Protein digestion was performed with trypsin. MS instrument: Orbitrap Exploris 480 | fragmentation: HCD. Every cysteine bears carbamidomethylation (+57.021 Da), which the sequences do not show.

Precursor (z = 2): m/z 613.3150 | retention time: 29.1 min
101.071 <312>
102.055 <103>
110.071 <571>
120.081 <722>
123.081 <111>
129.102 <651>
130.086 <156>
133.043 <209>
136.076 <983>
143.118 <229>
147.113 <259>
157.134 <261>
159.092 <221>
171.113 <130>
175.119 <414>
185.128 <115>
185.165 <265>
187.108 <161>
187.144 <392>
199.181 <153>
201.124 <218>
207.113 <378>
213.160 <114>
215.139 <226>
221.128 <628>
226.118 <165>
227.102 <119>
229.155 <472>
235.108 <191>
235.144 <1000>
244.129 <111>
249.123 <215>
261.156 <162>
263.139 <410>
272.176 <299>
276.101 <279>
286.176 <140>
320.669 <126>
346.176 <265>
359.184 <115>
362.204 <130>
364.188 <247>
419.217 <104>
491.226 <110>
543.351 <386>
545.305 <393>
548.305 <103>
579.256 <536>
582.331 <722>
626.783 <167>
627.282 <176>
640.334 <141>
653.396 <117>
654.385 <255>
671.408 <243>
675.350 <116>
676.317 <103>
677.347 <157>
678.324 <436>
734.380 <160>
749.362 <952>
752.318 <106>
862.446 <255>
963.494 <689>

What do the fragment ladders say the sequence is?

Precursor m/z 613.3150 at 2+ works out to 1224.615 Da neutral mass.

y series, reading in from the C-terminus, initial value water plus a proton (19.018):
y1 147.113: +128.095 = K
y ion 261.156: +114.043 = tentatively N, or G + G
y ion 362.204: +101.048 = T
y ion 579.256: +217.052 = maybe C(+57.02) + G; order not shown
y ion 678.324: +99.068 = V
y ion 749.362: +71.038 = A
y ion 862.446: +113.084 = L/I
y ion 963.494: +101.048 = T
MH+ - last y ion: 262.13 = maybe V + Y; order not shown

From the N-terminus, the b series, with one proton (1.007) as its origin:
b2 263.139: +262.132 = maybe V + Y; order not shown
b3 364.188: +101.049 = T
b5 548.305: +184.117 = maybe A + L/I; order not shown

Reading, N- to C-terminus: [262.132]TLAV[217.052]T[114.043]K (unresolved stretches are given as masses). L = Leu or Ile.

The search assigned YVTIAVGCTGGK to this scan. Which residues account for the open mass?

262.132 = YV (calculated 262.132)
217.052 = GC(+57.02) (calculated 217.052)
114.043 = GG (calculated 114.043)
Calculated mass 1224.617 Da; observed 1224.615 Da.

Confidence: 0.99
Annotation: 129.102 y1-H2O, 130.086 y1-NH3, 133.043 Imm-C(cam), 136.076 Imm-Y, 147.113 y1, 187.108 y2-NH3, 235.144 a2, 244.129 y3-NH3, 261.156 y3, 263.139 b2, 286.176 int. TIA, 346.176 b3-H2O, 362.204 y4, 364.188 b3, 548.305 b5, 579.256 y6, 678.324 y7, 749.362 y8, 862.446 y9, 963.494 y10